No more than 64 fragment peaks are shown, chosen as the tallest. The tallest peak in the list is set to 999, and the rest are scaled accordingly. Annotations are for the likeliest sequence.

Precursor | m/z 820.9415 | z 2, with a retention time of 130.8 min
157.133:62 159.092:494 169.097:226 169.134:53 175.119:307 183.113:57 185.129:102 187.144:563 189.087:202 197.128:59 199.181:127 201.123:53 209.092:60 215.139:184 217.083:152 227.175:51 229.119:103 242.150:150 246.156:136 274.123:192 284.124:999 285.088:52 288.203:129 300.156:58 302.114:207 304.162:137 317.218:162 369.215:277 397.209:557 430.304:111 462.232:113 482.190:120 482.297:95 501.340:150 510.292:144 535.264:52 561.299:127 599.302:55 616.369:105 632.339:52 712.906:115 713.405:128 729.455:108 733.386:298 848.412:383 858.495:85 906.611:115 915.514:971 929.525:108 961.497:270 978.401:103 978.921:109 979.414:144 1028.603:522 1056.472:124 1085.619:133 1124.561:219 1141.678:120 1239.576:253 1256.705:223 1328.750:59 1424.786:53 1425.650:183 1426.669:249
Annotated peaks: 317.218 (y3), 430.304 (y4), 501.340 (y5), 616.369 (y6), 729.455 (y7), 858.495 (y8), 915.514 (y9), 1028.603 (y10), 1141.678 (y11), 1256.705 (y12), 1424.786 (y14), 712.906 (y14 2+), 217.083 (b2), 482.190 (b5-H2O), 189.087 (a2), 242.150 (internal ALG), 284.124 (internal PAD), 300.156 (internal ADL), 397.209 (internal PADL), 510.292 (internal PADLI), 713.405 (y14 2+ isotope)
Top candidate: SEPADLIGEIDALGIK (0.50); SEPADLLGEIDALGIK (0.50)
Leucine and isoleucine cannot be told apart here.
Likely also present: TIWDYLDTAVSEAR [z=2] - 175.119 (y1), 215.139 (b2), 246.156 (y2), 462.232 (y4), 561.299 (y5), 632.339 (y6), 733.386 (y7), 848.412 (y8), 961.497 (y9), 1124.561 (y10)

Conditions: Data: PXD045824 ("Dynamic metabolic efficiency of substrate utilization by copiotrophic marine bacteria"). Species listed for the study: Alteromonas macleodii and Ruegeria pomeroyi DSS-3. Sample details: strain: DSS-3; material: cells; medium: acetate. The digest was prepared with trypsin. The data come from Orbitrap Fusion.